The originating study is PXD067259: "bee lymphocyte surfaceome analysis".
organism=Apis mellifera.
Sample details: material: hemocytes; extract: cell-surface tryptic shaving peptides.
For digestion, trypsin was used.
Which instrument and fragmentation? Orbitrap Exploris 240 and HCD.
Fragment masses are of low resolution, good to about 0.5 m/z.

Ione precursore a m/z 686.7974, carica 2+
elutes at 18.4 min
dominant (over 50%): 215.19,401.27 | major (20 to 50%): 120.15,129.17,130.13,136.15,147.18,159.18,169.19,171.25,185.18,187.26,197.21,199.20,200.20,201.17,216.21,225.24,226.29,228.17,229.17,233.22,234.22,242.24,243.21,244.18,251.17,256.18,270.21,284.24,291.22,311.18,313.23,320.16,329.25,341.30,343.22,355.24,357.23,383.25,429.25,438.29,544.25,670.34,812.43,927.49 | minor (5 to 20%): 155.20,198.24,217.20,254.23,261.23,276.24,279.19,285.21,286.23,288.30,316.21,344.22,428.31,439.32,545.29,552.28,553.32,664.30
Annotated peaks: 147.18 (y1 +K); 234.22 (y2 +S); 291.22 (y3 +G); 438.29 (y4 +F); 552.28 (y5 +N); 243.21 (b2 +EL); 129.17 (y1-18); 225.24 (b2-18); 429.25 (b4-18); 544.25 (b5-18); 215.19 (a2); 120.15 (immonium F)
Assignment: ELGM(+15.99)DMQNFGSK (0.95)
Molecular formula: C56H89N15O21S2
Monoisotopic mass: 1371.5799 Da
Precursor mass error: +0.3 ppm
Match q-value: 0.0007
Measured neutral mass: 1371.580 Da
Order not fixed by the main ion series: E1-L2, G3-Q7